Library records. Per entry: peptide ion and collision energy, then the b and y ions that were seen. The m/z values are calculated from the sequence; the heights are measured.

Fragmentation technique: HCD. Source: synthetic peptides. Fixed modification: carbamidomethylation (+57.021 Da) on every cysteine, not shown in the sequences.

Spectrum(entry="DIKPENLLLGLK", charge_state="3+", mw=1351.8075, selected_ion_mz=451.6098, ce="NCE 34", mz=[996.609,923.520,899.556,810.436,770.513,697.352,656.471,583.309,562.856,543.386,498.808,430.302,405.721,357.213,349.179,317.218,292.158,272.197,260.197,229.118,215.655,147.113], intensity=[9.36,1.06,3.24,13.31,4.46,32.54,9.36,14.12,9.78,51.66,5.58,100.00,0.45,2.82,1.77,63.48,0.98,1.02,20.09,9.92,2.86,47.19], label=["y9","b8","y8","b7","y7","b6","y6","b5","y10(2+)","y5","y9(2+)","y4","b7(2+)","b3","b6(2+)","y3","b5(2+)","y5(2+)","y2","b2","y4(2+)","y1"])

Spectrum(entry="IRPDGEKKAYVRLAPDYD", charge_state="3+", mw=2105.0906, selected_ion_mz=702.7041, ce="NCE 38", mz=[1310.674,1182.579,1111.542,948.479,918.960,905.502,870.434,849.410,629.351,580.225,509.188,297.108,134.045], intensity=[50.54,76.90,34.91,19.53,42.24,23.10,18.42,30.54,24.23,13.54,41.41,43.33,100.00], label=["y11","y10","y9","y8","y16(2+)","b16(2+)","y15(2+)","y7","b11(2+)","y5","y4","y2","y1"])

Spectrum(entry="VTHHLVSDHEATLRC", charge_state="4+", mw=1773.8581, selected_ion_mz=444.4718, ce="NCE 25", mz=[1187.547,1088.479,889.453,886.420,749.361,719.349,687.394,664.323,650.819,620.318,613.799,594.277,588.325,578.281,559.271,549.281,544.743,525.588,513.759,501.227,480.913,479.902,475.241,448.234,445.230,443.714,443.218,434.215,409.535,396.521,387.716,385.856,375.184,344.200,342.842,338.182,335.150,310.663,294.666,238.124,201.123,179.048], intensity=[0.75,0.54,2.29,0.69,6.89,21.08,0.52,0.35,10.10,21.24,0.74,14.88,3.66,1.64,100.00,17.31,19.86,52.98,8.67,1.82,0.47,8.29,6.04,6.39,11.52,8.33,1.06,1.37,6.80,0.30,0.23,13.43,0.44,2.78,5.53,2.31,4.24,0.27,3.59,1.66,5.99,2.19], label=["y10","y9","b8","y7","y6","y12(2+)","b6","b12(2+)","y11(2+)","y5","b11(2+)","y10(2+)","b5","b10(2+)","y14(3+)","y4","y9(2+)","y13(3+)","b9(2+)","y8(2+)","b13(3+)","y12(3+)","b4","y3","b8(2+)","y7(2+)","b12(3+)","y11(3+)","b11(3+)","y10(3+)","b7(2+)","b10(3+)","y6(2+)","b6(2+)","b9(3+)","b3","y2","y5(2+)","b5(2+)","b4(2+)","b2","y1"])

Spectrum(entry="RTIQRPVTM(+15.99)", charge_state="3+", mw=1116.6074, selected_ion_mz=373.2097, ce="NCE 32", mz=[752.453,499.299,476.788,426.264,376.730,371.240,328.204,267.101,258.156,166.053], intensity=[6.88,41.94,29.83,90.67,42.77,58.89,98.63,27.49,38.26,100.00], label=["b6","b4","b8(2+)","b7(2+)","b6(2+)","b3","b5(2+)","y2","b2","y1"])

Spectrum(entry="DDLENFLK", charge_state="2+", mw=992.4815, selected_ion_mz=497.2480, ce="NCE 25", mz=[878.462,847.383,763.435,734.299,650.351,587.231,521.308,473.188,439.735,407.265,382.221,344.145,325.679,261.158,260.197,231.061,147.113], intensity=[4.03,1.16,84.57,4.71,100.00,1.28,40.92,3.31,1.90,8.32,24.19,13.16,0.17,0.22,11.16,53.47,24.11], label=["y7","b7","y6","b6","y5","b5","y4","b4","y7(2+)","y3","y6(2+)","b3","y5(2+)","y4(2+)","y2","b2","y1"])